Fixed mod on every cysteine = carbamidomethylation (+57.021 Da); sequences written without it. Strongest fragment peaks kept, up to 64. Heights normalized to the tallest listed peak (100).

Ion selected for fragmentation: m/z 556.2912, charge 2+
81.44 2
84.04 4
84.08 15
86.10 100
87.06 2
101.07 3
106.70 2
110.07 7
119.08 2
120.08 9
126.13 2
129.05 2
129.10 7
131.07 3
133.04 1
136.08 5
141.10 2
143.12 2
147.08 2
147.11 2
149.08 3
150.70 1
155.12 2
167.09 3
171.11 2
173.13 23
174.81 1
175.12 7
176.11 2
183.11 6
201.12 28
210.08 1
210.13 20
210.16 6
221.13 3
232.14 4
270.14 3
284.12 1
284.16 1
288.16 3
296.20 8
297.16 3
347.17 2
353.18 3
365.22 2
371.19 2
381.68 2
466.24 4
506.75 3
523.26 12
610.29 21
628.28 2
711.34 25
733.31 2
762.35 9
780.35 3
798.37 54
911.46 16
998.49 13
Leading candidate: ISIENKIS[Phospho]K (confidence 0.99)
Formula: C45H83N12O18P
Theoretical neutral mass: 1110.5686 Da
Precursor mass error: -0.7 ppm
Share of listed intensity explained: 58%
Backbone bonds with an ion: 4 of 8
Order not fixed by the main ion series: E4-S8
Interpreted peaks:
84.04: imm(E-H2O)
84.08: imm(K-NH3)
86.10: imm(L/I)
87.06: imm(N)
129.10: y1-H2O
147.11: y1
173.13: a2
183.11: b2-H2O
201.12: b2
296.20: b3-H2O
798.37: y6
911.46: y7
998.49: y8

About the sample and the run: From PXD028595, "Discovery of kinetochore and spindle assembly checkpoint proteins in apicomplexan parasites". Sample source (organism): Plasmodium berghei anka. Conditions of this sample: strain: ANKA; extract: immunoprecipitation (on-bead digest). Measurements were performed with Q Exactive HF as the instrument.